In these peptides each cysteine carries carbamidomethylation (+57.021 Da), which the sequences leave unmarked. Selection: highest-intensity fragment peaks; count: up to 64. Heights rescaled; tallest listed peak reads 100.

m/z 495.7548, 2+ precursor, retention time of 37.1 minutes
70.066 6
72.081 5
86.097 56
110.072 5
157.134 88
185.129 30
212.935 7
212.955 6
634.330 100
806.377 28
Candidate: ALGDPAQYR (prob. 90%)
Monoisotopic mass: 989.4930 Da
Precursor mass error: +2.0 ppm
Intensity explained: 93%
Bonds covered: 2 of 8
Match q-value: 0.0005
What each peak is:
ion	m/z
imm(P)	70.066
imm(L/I)	86.097
a2	157.134
b2	185.129
y5	634.330
y7	806.377

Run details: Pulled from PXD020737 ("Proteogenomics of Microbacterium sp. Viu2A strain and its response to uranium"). Organism of origin: Microbacterium sp. The sample: strain: Viu2A. The protease used was trypsin. Acquired on Q Exactive HF.